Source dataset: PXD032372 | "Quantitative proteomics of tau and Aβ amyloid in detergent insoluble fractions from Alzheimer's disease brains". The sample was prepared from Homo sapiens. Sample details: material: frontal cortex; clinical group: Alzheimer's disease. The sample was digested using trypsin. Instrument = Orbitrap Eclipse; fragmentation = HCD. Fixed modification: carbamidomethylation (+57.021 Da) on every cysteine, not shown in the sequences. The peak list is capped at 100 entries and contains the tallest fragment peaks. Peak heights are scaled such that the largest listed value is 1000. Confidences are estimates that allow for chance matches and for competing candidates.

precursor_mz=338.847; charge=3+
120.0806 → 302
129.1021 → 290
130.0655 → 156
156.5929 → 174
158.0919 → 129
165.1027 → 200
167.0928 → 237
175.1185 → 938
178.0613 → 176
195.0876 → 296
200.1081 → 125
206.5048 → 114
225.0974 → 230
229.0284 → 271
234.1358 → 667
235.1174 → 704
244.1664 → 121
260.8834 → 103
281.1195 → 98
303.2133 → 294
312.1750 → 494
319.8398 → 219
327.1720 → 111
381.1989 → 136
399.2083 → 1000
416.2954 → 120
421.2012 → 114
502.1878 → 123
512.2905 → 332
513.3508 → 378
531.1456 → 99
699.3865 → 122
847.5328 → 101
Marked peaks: 175.1185 (y1), 513.3508 (y4), 120.0806 (F immonium), 195.0876 (b2), 303.2133 (y2), 167.0928 (a2), 319.8398 (y7(3+)), 158.0919 (y1-NH3), 502.1878 (b4), 416.2954 (y3)
Call: GHFCPIKR
Confidence: confident
Monoisotopic mass: 1013.5229 Da; Backbone bonds with an ion: 6 of 7; From protein: Rho guanine nucleotide exchange factor TIAM2 (TIAM2, Q8IVF5); Taxon: Homo sapiens; Residues the ladder does not order: F3-C4